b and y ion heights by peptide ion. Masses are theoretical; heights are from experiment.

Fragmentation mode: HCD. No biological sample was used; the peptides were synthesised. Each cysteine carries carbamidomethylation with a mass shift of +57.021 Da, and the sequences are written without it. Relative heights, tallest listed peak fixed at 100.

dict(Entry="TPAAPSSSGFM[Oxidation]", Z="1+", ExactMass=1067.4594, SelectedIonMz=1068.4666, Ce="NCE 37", mz=[166.053, 199.108, 270.145, 313.122, 341.182, 370.143, 457.175, 544.207, 728.292, 799.329], intensity=[82, 43, 100, 45, 48, 15, 19, 5, 31, 6], label=["y1", "b2", "b3", "y2", "b4", "y3", "y4", "y5", "y7", "y8"])

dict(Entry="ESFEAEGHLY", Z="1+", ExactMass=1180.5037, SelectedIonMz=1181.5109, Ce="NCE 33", mz=[217.082, 295.165, 364.150, 432.224, 489.246, 493.193, 564.230, 618.288, 689.325, 693.273, 750.294, 818.368, 887.353, 965.436, 1000.437, 1052.468], intensity=[4, 7, 8, 46, 30, 7, 11, 17, 16, 7, 16, 7, 100, 4, 43, 3], label=["b2", "y2", "b3", "y3", "y4", "b4", "b5", "y5", "y6", "b6", "b7", "y7", "b8", "y8", "b9", "y9"])

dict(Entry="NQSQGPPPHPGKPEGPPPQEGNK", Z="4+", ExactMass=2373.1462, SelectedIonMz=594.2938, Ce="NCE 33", mz=[147.113, 243.109, 318.177, 330.141, 433.722, 472.223, 503.580, 535.930, 575.278, 575.280, 588.301, 612.274, 620.651, 639.659, 667.839, 672.331, 709.326, 711.355, 716.365, 726.355, 769.384, 784.894, 833.421, 866.437, 881.947, 923.458, 1149.553], intensity=[39, 36, 24, 14, 32, 16, 14, 21, 40, 40, 76, 33, 34, 60, 26, 47, 17, 53, 100, 19, 67, 32, 50, 19, 46, 17, 21], label=["y1", "b2", "y3", "b3", "y8(2+)", "b9(2+)", "b15(3+)", "b16(3+)", "y5", "y11(2+)", "y17(3+)", "b6", "y18(3+)", "y19(3+)", "y13(2+)", "y6", "b7", "y21(3+)", "y14(2+)", "b14(2+)", "y7", "y15(2+)", "y16(2+)", "y8", "y17(2+)", "y9", "y11"])

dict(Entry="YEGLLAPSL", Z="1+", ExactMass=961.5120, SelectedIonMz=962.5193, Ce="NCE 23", mz=[219.134, 293.113, 316.187, 350.135, 387.224, 463.219, 500.308, 576.303, 613.392, 647.340, 670.413, 744.393, 831.425], intensity=[1, 2, 30, 3, 28, 6, 5, 12, 1, 100, 3, 3, 4], label=["y2", "b2", "y3", "b3", "y4", "b4", "y5", "b5", "y6", "b6", "y7", "b7", "b8"])

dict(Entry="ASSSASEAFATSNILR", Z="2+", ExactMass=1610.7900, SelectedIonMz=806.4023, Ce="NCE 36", mz=[159.076, 175.119, 246.108, 288.203, 333.140, 401.287, 404.178, 491.210, 515.330, 602.362, 620.252, 691.289, 703.410, 774.447, 838.358, 921.515, 992.552, 1121.595, 1208.627, 1279.664, 1366.696, 1453.728], intensity=[24, 33, 10, 13, 6, 7, 4, 1, 9, 24, 1, 2, 42, 76, 1, 100, 92, 41, 85, 25, 11, 6], label=["b2", "y1", "b3", "y2", "b4", "y3", "b5", "b6", "y4", "y5", "b7", "b8", "y6", "y7", "b9", "y8", "y9", "y10", "y11", "y12", "y13", "y14"])

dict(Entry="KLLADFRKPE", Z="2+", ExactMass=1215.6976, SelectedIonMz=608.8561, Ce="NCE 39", mz=[148.060, 242.186, 245.113, 338.692, 355.270, 373.208, 396.206, 426.307, 431.725, 488.267, 529.309, 541.334, 544.809, 676.378, 688.403, 791.405, 844.504, 862.442, 972.599, 975.526, 1088.610], intensity=[6, 12, 19, 3, 6, 8, 1, 2, 3, 7, 5, 2, 2, 100, 1, 18, 4, 35, 3, 56, 28], label=["y1", "b2", "y2", "y5(2+)", "b3", "y3", "y6(2+)", "b4", "y7(2+)", "y8(2+)", "y4", "b5", "y9(2+)", "y5", "b6", "y6", "b7", "y7", "b8", "y8", "y9"])

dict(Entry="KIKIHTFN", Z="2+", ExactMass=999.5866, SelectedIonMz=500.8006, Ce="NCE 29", mz=[133.061, 242.186, 280.129, 361.240, 370.281, 381.177, 434.774, 436.753, 483.365, 518.236, 620.424, 631.320, 721.472, 759.415, 868.540, 872.499], intensity=[32, 24, 34, 15, 7, 15, 100, 5, 18, 43, 21, 17, 22, 86, 13, 52], label=["y1", "b2", "y2", "b6(2+)", "b3", "y3", "b7(2+)", "y7(2+)", "b4", "y4", "b5", "y5", "b6", "y6", "b7", "y7"])

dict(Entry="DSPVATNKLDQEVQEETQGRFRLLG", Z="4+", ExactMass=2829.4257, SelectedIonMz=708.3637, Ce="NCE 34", mz=[189.123, 203.066, 300.119, 399.187, 470.225, 524.307, 585.293, 588.828, 653.349, 716.047, 717.378, 754.061, 766.913, 787.743, 811.422, 831.434, 844.445, 876.796, 895.463, 952.977, 1009.519, 1073.566, 1130.588], intensity=[11, 17, 10, 7, 8, 10, 5, 25, 46, 19, 71, 10, 48, 27, 100, 33, 29, 23, 41, 63, 54, 15, 9], label=["y2", "b2", "b3", "b4", "b5", "y9(2+)", "b11(2+)", "y10(2+)", "y11(2+)", "y18(3+)", "y12(2+)", "y19(3+)", "y13(2+)", "y20(3+)", "y21(3+)", "y14(2+)", "y22(3+)", "y23(3+)", "y15(2+)", "y16(2+)", "y17(2+)", "y18(2+)", "y19(2+)"])